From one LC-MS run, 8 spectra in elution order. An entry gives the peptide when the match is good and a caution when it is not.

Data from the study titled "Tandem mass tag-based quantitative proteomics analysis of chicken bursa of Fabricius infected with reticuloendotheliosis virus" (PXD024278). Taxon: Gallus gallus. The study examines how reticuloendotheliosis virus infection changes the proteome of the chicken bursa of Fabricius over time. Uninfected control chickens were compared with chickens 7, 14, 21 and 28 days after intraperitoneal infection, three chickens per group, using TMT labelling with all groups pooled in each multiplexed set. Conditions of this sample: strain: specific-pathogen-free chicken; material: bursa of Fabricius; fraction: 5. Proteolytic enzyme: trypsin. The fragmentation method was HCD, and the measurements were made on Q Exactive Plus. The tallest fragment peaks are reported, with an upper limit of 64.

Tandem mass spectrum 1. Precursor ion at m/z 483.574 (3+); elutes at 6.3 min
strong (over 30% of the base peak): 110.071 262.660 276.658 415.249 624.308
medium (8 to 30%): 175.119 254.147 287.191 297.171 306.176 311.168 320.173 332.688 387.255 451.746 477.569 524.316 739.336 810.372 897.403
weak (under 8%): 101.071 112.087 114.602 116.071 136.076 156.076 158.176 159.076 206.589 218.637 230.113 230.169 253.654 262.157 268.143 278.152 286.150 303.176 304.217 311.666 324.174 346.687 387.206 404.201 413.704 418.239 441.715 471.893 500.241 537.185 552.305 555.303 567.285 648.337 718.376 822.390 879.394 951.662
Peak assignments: {"175.119": "y1 +R", "303.176": "y2 +Q", "567.285": "y4 +YT", "624.308": "y5 +G", "739.336": "y6 +N(deam)", "810.372": "y7 +A", "897.403": "y8 +S", "287.191": "b1 +(tmt)-G", "415.249": "b2 +Q", "552.305": "b3 +H", "276.658": "b3 2+", "320.173": "b4 2+ +S", "441.715": "b7 2+ +AN(deam)G", "286.150": "y2-NH3", "879.394": "y8-H2O", "268.143": "b3-NH3 2+", "311.168": "b4-H2O 2+", "346.687": "b5-H2O 2+", "404.201": "b6-H2O 2+", "387.255": "a2", "524.316": "a3", "477.569": "parent-H2O 3+", "159.076": "int SA", "230.113": "int TQ", "101.071": "Q immonium", "110.071": "H immonium", "112.087": "R-NH3 immonium", "136.076": "Y immonium", "230.169": "cleaved tag"}
Interpretation: (tmt)-GQHSAN(deam)GYTQR (0.99)
Elemental formula: C57[13C]4H94N19[15N]O21 | Monoisotopic mass: 1447.7007 Da | Bond coverage: 9 of 10 | Protein: Kelch repeat and BTB domain-containing protein 8 (KBTBD8, A0A1D5PX74)

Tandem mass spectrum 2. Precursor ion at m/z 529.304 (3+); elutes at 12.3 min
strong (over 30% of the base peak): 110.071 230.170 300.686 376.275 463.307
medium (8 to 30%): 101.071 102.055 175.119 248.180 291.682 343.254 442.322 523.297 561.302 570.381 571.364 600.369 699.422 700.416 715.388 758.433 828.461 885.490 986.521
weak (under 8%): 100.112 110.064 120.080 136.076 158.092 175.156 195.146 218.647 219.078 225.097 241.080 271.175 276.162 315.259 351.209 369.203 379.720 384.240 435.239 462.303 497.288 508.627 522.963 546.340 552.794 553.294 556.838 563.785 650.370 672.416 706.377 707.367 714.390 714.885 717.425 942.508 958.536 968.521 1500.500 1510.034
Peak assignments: {"376.275": "y1 +K(tmt)", "463.307": "y2 +S", "600.369": "y3 +H", "300.686": "y3 2+", "351.209": "y4 2+ +T", "758.433": "y5 +G", "379.720": "y5 2+", "343.254": "b1 +(tmt)-L", "442.322": "b2 +V", "570.381": "b3 +Q", "699.422": "b4 +E", "828.461": "b5 +Q(deam)", "885.490": "b6 +G", "986.521": "b7 +T", "291.682": "y3-H2O 2+", "435.239": "y6-H2O 2+", "563.785": "y8-H2O 2+", "968.521": "b7-H2O", "553.294": "b8-H2O 2+", "315.259": "a1", "958.536": "a7", "523.297": "parent-H2O 3+", "225.097": "int HS", "101.071": "Q immonium", "102.055": "E immonium", "110.071": "H immonium", "230.170": "cleaved tag"}
Interpretation: (tmt)-LVQEQ(deam)GTHSK(tmt) (0.85); alternatively (tmt)-LVQ(deam)EQGTHSK(tmt) (0.15)
Localization is not certain.
Elemental formula: C63[13C]8H118N16[15N]2O22 | Monoisotopic mass: 1584.8877 Da | Bond coverage: 9 of 9

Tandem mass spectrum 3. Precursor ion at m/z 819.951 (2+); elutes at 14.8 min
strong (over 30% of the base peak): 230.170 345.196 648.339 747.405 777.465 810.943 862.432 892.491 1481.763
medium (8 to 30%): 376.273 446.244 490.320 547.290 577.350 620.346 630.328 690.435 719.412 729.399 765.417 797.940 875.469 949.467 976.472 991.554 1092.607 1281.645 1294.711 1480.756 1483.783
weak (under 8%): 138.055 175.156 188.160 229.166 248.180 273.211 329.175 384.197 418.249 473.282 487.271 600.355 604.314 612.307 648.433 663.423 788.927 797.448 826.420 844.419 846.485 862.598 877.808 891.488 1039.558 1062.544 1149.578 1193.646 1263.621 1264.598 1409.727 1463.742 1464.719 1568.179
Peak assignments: {"376.273": "y1 +K(tmt)", "490.320": "y2 +N", "577.350": "y3 +S", "690.435": "y4 +I", "777.465": "y5 +S", "892.491": "y6 +N(deam)", "991.554": "y7 +V", "1092.607": "y8 +T", "1193.646": "y9 +T", "1294.711": "y10 +T", "345.196": "b1 +(tmt)-D", "446.244": "b2 +T", "547.290": "b3 +T", "648.339": "b4 +T", "747.405": "b5 +V", "862.432": "b6 +N(deam)", "949.467": "b7 +S", "1062.544": "b8 +I", "1149.578": "b9 +S", "1263.621": "b10 +N", "875.469": "y6-NH3", "630.328": "b4-H2O", "729.399": "b5-H2O", "844.419": "b6-H2O", "418.249": "a2", "620.346": "a4", "719.412": "a5", "810.943": "parent-H2O 2+", "230.170": "cleaved tag"}
Interpretation: (tmt)-DTTTVN(deam)SISNK(tmt) (0.99)
Elemental formula: C63[13C]8H121N15[15N]2O26 | Monoisotopic mass: 1637.8878 Da | Bond coverage: 10 of 10 | Protein: Nuclear pore complex protein Nup153 (NUP153, A0A8V0YGY2)

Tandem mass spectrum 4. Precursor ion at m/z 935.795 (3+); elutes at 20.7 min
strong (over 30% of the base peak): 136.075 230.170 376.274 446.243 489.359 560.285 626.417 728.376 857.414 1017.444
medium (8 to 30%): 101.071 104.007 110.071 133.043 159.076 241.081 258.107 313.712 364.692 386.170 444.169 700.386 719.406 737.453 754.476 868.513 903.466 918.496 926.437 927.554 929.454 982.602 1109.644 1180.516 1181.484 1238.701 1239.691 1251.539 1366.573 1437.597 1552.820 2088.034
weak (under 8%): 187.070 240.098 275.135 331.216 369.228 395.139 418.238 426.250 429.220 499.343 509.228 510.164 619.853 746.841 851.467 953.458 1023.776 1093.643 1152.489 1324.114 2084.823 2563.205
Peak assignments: {"376.274": "y1 +K(tmt)", "489.359": "y2 +I", "626.417": "y3 +H", "313.712": "y3 2+", "754.476": "y4 +Q", "868.513": "y5 +N", "1238.701": "y8 +EQL", "619.853": "y8 2+", "719.406": "y10 2+ +AQ", "1552.820": "y11 +N(deam)", "331.216": "b1 +(tmt)-T", "446.243": "b2 +D", "560.285": "b3 +N", "728.376": "b5 +PA", "857.414": "b6 +E", "1017.444": "b7 +C(cam)", "1180.516": "b8 +Y", "1251.539": "b9 +A", "1366.573": "b10 +N(deam)", "1437.597": "b11 +A", "737.453": "y4-NH3", "369.228": "y4-NH3 2+", "426.250": "y5-NH3 2+", "929.454": "parent-NH3 3+", "159.076": "int AN(deam)-CO", "187.070": "int AN(deam)", "240.098": "int QE-H2O", "258.107": "int QE", "395.139": "int C(cam)YA", "444.169": "int N(deam)AQE", "510.164": "int C(cam)YAN(deam)", "101.071": "Q immonium", "110.071": "H immonium", "133.043": "C(cam) immonium", "136.075": "Y immonium", "230.170": "cleaved tag"}
Interpretation: (tmt)-TDNPAEC(cam)YAN(deam)AQEQLNQHIK(tmt) picked at isotope +2 (0.90)
Elemental formula: C113[13C]8H189N31[15N]2O41S | Monoisotopic mass: 2802.3649 Da | Bond coverage: 16 of 19 | Protein: Albumin (ALB, P19121)

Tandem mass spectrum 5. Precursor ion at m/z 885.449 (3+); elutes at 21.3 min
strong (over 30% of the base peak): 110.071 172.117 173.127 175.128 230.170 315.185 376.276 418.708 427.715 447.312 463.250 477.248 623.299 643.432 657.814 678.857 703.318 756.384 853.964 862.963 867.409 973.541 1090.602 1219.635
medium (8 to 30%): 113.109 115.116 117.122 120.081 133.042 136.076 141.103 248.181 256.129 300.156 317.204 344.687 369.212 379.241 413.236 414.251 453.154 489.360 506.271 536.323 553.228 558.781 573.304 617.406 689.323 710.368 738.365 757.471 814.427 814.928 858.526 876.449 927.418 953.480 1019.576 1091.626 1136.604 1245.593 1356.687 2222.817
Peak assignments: {"376.276": "y1 +K(tmt)", "447.312": "y2 +A", "643.432": "y4 +PV", "757.471": "y5 +N", "379.241": "y5 2+", "858.526": "y6 +T", "973.541": "y7 +N(deam)", "1136.604": "y8 +Y", "573.304": "b3 +(tmt)-VED", "710.368": "b4 +H", "427.715": "b6 2+ +SG", "953.480": "b7 +V", "477.248": "b7 2+", "558.781": "b8 2+ +Y", "1245.593": "b9 +E", "623.299": "b9 2+", "703.318": "b10 2+ +C(cam)", "418.708": "b6-H2O 2+", "110.071": "H immonium", "133.042": "C(cam) immonium", "136.076": "Y immonium", "230.170": "cleaved tag"}
Interpretation: (tmt)-VEDHSGVYEC(cam)IYN(deam)TNPVAK(tmt) (0.80); alternatively (tmt)-VEDHSGVYEC(cam)IYNTNPVAK(tmt) picked at isotope +1 (0.10)
A deamidated peptide is hard to tell from a heavier isotope of the unmodified one.
Protein: Basigin (BSG, P17790)

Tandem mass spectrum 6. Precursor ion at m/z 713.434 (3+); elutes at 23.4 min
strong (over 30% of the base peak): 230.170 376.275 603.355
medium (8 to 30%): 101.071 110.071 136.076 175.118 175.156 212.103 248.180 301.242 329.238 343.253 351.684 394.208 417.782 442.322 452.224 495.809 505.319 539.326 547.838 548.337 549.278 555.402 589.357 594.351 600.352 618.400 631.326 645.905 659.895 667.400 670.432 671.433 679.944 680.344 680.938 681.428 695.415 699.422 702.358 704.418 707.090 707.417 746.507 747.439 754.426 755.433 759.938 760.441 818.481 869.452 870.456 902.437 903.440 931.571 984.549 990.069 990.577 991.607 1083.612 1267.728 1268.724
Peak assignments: {"376.275": "y1 +K(tmt)", "505.319": "y2 +E", "618.400": "y3 +L", "747.439": "y4 +E", "818.481": "y5 +A", "931.571": "y6 +L", "495.809": "b4 2+", "539.326": "b5 2+ +S", "603.355": "b6 2+ +Q", "659.895": "b7 2+ +L", "695.415": "b8 2+ +A", "759.938": "b9 2+ +E", "594.351": "b6-H2O 2+", "707.090": "parent-NH3 3+", "101.071": "Q immonium", "230.170": "cleaved tag", "760.441": "b9 2+ M+1"}
Interpretation: (tmt)-K(tmt)QFQSQLAELEK(tmt) picked at isotope +2 (0.90)
Elemental formula: C88[13C]12H165N20[15N]3O27 | Monoisotopic mass: 2135.2559 Da | Bond coverage: 8 of 11 | Protein: Outer dense fiber protein 2 (ODF2, Q5ZKK5)

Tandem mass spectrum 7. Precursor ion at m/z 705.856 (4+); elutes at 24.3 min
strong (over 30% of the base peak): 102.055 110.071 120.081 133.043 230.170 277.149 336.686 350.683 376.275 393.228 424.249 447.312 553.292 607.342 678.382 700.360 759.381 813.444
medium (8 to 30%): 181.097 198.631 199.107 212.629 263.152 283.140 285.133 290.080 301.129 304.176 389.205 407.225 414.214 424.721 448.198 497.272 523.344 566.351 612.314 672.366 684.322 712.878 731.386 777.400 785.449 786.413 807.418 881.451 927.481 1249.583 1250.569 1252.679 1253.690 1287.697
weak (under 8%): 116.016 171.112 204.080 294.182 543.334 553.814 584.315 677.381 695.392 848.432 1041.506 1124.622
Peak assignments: {"376.275": "y1 +K(tmt)", "447.312": "y2 +A", "607.342": "y3 +C(cam)", "304.176": "y3 2+", "678.382": "y4 +A", "807.418": "y5 +E", "1249.583": "y9", "424.249": "b2 +(tmt)-GH", "212.629": "b2 2+", "553.292": "b3 +E", "277.149": "b3 2+", "700.360": "b4 +F", "350.683": "b4 2+", "813.444": "b5 +I", "407.225": "b5 2+", "1124.622": "b8 +PTI", "1287.697": "b9 +Y", "712.878": "b10 2+ +H", "786.413": "b11 2+ +F", "927.481": "b14 2+ +PAN", "497.272": "b7-H2O 2+", "553.814": "b8-H2O 2+", "777.400": "b11-H2O 2+", "672.366": "a4", "785.449": "a5", "171.112": "int PT-CO", "181.097": "int PT-H2O", "199.107": "int PT", "283.140": "int PAN", "285.133": "int HF", "290.080": "int C(cam)E", "301.129": "int YH", "414.214": "int IYH", "448.198": "int YHF", "612.314": "int PTIYH", "759.381": "int PTIYHF", "102.055": "E immonium", "110.071": "H immonium", "120.081": "F immonium", "133.043": "C(cam) immonium", "230.170": "cleaved tag"}
Interpretation: (tmt)-GHEFIPTIYHFPANC(cam)EAC(cam)AK(tmt) (0.99)
Elemental formula: C122[13C]8H192N30[15N]2O34S2 | Monoisotopic mass: 2819.3929 Da | Bond coverage: 14 of 19 | Protein: Rho-associated protein kinase (ROCK1, A0A8V0XRE1)

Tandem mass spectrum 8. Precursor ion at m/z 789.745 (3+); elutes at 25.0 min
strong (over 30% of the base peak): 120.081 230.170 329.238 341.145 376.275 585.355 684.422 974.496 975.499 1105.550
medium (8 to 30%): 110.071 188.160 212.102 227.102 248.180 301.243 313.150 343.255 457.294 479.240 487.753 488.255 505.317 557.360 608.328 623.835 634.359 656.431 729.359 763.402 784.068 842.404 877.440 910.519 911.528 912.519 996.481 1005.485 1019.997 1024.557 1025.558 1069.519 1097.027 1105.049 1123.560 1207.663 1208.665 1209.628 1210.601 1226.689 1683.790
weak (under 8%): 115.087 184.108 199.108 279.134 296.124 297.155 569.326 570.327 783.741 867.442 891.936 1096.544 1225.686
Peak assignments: none
Interpretation: no peptide assigned